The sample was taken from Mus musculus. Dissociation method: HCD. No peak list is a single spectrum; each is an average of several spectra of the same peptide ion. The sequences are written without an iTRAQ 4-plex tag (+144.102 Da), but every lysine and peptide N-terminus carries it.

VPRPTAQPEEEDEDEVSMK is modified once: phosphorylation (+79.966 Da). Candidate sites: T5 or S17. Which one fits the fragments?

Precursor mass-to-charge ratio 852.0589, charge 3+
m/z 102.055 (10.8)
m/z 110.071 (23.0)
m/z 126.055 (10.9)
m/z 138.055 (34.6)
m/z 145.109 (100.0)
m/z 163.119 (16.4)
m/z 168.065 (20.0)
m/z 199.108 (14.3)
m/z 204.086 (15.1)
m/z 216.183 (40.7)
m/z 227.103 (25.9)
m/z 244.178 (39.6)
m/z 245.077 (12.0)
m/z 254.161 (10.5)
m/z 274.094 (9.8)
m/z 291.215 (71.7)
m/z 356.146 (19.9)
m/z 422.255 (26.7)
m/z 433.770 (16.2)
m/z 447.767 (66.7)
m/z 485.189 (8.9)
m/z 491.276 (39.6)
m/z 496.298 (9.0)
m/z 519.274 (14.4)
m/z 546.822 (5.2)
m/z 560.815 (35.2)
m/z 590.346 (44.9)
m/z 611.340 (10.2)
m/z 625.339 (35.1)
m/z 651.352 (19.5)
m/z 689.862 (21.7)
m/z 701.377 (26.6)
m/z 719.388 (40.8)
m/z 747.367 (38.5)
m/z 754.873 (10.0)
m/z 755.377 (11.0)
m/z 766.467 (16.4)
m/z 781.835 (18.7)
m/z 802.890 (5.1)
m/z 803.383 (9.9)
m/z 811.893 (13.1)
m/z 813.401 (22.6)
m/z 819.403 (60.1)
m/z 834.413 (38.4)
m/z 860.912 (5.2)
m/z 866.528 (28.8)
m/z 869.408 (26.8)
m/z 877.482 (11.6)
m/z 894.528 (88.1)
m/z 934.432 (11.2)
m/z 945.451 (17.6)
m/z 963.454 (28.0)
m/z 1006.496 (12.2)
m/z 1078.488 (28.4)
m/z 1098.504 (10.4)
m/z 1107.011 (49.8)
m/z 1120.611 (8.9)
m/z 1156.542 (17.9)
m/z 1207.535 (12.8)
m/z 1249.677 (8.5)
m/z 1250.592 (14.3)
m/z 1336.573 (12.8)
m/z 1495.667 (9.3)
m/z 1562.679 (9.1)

It sits on S17: VPRPTAQPEEEDEDEVS[Phospho]MK. b(7)^2 at 447.767, b(12)^2 at 747.367 and b(7) at 894.528 can be matched with the modification on S17, but not with it on T5.

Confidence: very high, 99%
Fragment assignments: 291.22 (y(1)), 422.26 (y(2)), 244.18 (b(1)), 766.47 (b(6)), 894.53 (b(7)), 447.77 (b(7)^2), 496.30 (b(8)^2), 1120.61 (b(9)), 560.82 (b(9)^2), 1249.68 (b(10)), 625.34 (b(10)^2), 689.86 (b(11)^2), 747.37 (b(12)^2), 811.89 (b(13)^2), 869.41 (b(14)^2), 491.28 (y(3)-98), 590.35 (y(4)-98), 719.39 (y(5)-98), 834.41 (y(6)-98), 963.45 (y(7)-98), 1078.49 (y(8)-98), 1207.54 (y(9)-98), 1336.57 (y(10)-98), 1562.68 (y(12)-98), 781.84 (y(12)-98^2), 1107.01 (y(18)-98^2), 802.89 (b(13)-18^2), 803.38 (b(13)-17^2), 216.18 (a(1)), 866.53 (a(7)), 819.40 (parent-98^3), 199.11 (internal PT), 227.10 (internal PE), 245.08 (internal ED), 254.16 (internal PR), 356.15 (internal PEE), 485.19 (internal PEEE), 651.35 (internal PRPTAQ), 102.06 (imm(E)), 145.11 (tag ion)